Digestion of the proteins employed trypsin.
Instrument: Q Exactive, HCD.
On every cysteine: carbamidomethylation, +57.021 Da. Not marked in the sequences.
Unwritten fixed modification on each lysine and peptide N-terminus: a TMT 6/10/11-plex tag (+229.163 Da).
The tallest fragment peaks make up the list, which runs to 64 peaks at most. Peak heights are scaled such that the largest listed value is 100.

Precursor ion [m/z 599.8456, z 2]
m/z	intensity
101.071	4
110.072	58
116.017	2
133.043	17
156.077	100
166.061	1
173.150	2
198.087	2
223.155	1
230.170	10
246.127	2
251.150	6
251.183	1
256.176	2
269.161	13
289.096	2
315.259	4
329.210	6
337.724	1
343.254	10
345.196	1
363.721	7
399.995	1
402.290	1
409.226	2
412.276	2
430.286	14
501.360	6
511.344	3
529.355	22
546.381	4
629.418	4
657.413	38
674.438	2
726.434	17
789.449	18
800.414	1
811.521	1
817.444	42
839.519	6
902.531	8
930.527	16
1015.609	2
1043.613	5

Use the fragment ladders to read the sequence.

The precursor m/z of 599.8456 at charge 2+ translates to a neutral mass of 1197.677 Da.

b ions, from the N-terminus, starting at a proton (1.007):
b1 343.254: +342.247 = L/I with the terminal +229.16
b2 430.286: +87.032 = S
b3 529.355: +99.069 = V
b4 657.413: +128.058 = Q
b5 817.444: +160.031 = C(+57.02)
b6 930.527: +113.083 = L/I
b7 1043.613: +113.086 = L/I
Subtracting water and the last b ion from MH+: 137.06 = H

This spectrum was matched to LSVQCLLH, which has a computed mass of 1197.674 Da. Caveat: nothing in these steps tells L from I.

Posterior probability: 99%
Assigned peaks: 156.077 [y_1] | 269.161 [y_2] | 343.254 [b_1] | 430.286 [b_2] | 529.355 [b_3] | 657.413 [b_4] | 817.444 [b_5] | 930.527 [b_6] | 1043.613 [b_7] | 251.150 [y_2-H2O] | 412.276 [b_2-H2O] | 511.344 [b_3-H2O] | 800.414 [b_5-NH3] | 315.259 [a_1] | 402.290 [a_2] | 501.360 [a_3] | 629.418 [a_4] | 789.449 [a_5] | 902.531 [a_6] | 289.096 [internal QC] | 101.071 [immonium Q] | 110.072 [immonium H] | 133.043 [immonium C(cam)] | 230.170 [intact tag]